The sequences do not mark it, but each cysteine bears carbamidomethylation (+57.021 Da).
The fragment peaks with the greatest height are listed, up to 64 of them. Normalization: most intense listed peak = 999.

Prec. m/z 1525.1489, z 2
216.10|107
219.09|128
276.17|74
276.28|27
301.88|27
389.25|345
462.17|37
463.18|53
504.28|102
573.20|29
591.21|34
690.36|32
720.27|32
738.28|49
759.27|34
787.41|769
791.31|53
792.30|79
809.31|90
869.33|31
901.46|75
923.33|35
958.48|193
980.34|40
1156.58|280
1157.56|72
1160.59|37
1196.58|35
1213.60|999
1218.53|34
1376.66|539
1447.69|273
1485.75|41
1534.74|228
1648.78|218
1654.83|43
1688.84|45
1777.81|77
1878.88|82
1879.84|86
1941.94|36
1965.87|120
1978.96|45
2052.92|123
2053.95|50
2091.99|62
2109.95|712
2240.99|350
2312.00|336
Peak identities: 276.17 = y2, 389.25 = y3, 504.28 = y4, 690.36 = y5, 787.41 = y6, 901.46 = y7, 958.48 = y8, 1156.58 = y10, 1213.60 = y11, 1376.66 = y12, 1447.69 = y13, 1534.74 = y14, 1648.78 = y15, 1777.81 = y16, 1878.88 = y17, 2052.92 = y19, 2109.95 = y20, 2240.99 = y21, 2312.00 = y22, 216.10 = b2, 462.17 = b4, 591.21 = b5, 738.28 = b6, 809.31 = b7, 1196.58 = y11-NH3, 573.20 = b5-H2O, 720.27 = b6-H2O, 791.31 = b7-H2O, 792.30 = b7-NH3, 923.33 = b8-NH3, 980.34 = b9-NH3, 463.18 = int. DEFA
Peptide: TNMDEFAMGSSTENSAYGPTGNPWDLTR
Probability correct: 99%
PTMs: none
Error: -1.1 ppm
Matched intensity: 88%
From protein: Glutamyl-tRNA(Gln) amidotransferase subunit A (gatA1, A0ABY3YZT0)
Residues: 123-150
Taxon: Streptomyces rimosus
Order taken from the database: T1-N2, M3-D4, P19-T20, T27-R28

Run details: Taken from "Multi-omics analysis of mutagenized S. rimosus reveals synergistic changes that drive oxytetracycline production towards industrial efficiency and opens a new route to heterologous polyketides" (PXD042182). The biological source of the sample is Streptomyces rimosus subsp. rimosus. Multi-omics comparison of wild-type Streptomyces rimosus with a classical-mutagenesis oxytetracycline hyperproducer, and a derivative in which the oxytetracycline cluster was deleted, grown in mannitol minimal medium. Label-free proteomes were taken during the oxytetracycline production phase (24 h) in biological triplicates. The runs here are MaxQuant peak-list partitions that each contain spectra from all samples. Recorded for this sample: material: cells. Digestion protease: trypsin. What were the spectra measured on? Q Exactive HF. Fragments with a clear isotope pattern were recalculated as singly charged ions.